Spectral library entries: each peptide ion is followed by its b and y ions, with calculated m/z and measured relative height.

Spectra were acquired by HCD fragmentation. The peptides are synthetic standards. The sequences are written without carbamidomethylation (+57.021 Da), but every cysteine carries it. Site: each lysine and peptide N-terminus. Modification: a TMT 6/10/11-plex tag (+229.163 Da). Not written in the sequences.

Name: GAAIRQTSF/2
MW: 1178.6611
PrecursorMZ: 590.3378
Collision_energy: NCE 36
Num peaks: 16
166.086 220 y1
253.118 280 y2
287.192 110 b1
349.729 490 b5++
354.166 30 y3
358.229 260 b2
413.758 90 b6++
429.266 999 b3
464.282 130 b7++
507.798 180 b8++
542.350 909 b4
638.326 100 y5
698.451 160 b5
751.410 50 y6
822.447 110 y7
893.484 130 y8

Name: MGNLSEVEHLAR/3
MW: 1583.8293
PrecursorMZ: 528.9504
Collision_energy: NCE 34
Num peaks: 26
175.119 140 y1
246.156 170 y2
248.653 320 y4++
313.174 80 y5++
359.240 290 y3
361.211 60 b1
362.709 180 y6++
418.232 150 b2
427.230 50 y7++
470.746 90 y8++
496.299 599 y4
527.288 10 y9++
532.275 999 b3
612.820 10 y11++
613.805 80 b9++
625.342 599 y5
645.359 380 b4
670.348 20 b10++
705.866 10 b11++
724.410 330 y6
732.391 170 b5
853.453 200 y7
861.434 370 b6
940.485 150 y8
960.502 50 b7
1089.545 80 b8

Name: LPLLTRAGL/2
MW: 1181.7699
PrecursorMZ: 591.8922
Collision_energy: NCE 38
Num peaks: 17
132.102 50 y1
189.123 80 y2
260.160 30 y3
343.254 999 b1
416.262 30 y4
420.769 30 y8++
440.307 30 b2
462.316 120 b6++
497.834 20 b7++
517.309 50 y5
526.345 20 b8++
553.391 180 b3
630.393 60 y6
666.475 130 b4
743.477 30 y7
767.523 30 b5
840.530 759 y8

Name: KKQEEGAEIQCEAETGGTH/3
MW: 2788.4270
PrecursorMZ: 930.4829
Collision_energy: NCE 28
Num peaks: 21
156.077 659 y1
257.124 140 y2
314.146 140 y3
371.167 230 y4
472.215 350 y5
601.258 110 y6
601.397 100 b4++
665.919 240 b5++
672.295 130 y7
729.948 160 b7++
794.469 320 b8++
851.011 250 b9++
995.056 100 b11++
1059.577 220 b12++
1089.427 80 y10
1095.096 230 b13++
1159.617 470 b14++
1210.141 210 b15++
1238.651 130 b16++
1267.162 260 b17++
1317.686 999 b18++